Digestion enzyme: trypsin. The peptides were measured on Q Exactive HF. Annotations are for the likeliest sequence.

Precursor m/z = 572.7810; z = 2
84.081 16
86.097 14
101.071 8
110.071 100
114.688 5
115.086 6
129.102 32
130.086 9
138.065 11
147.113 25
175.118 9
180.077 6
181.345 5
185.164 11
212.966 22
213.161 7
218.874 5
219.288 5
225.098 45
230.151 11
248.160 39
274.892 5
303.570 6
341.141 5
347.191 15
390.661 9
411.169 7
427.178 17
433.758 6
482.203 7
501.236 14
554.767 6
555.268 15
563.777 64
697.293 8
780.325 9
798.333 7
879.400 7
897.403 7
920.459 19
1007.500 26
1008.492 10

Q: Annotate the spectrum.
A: 147.11 y1 +K | 248.16 y2 +T | 920.46 y9 | 1007.50 y10 +S | 225.10 b2 +HS | 411.17 b4 +GE | 482.20 b5 +A | 697.29 b7 +TN | 798.33 b8 +T | 897.40 b9 +V | 129.10 y1-H2O | 130.09 y1-NH3 | 230.15 y2-H2O | 780.33 b8-H2O | 390.66 b8-H2O 2+ | 879.40 b9-H2O | 563.78 p-H2O 2+ | 84.08 imm(K-NH3) | 110.07 imm(H)

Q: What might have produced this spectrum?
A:
1. HSGEATNTVTK, 99%

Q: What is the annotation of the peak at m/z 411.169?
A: The peak at m/z 411.169 comes from b4, that is, the first 4 residues (HSGE), charge 1+.

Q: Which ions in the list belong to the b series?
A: b2, b4, b5, b7, b8 and b9.

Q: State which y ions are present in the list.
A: y1, y2, y9 and y10.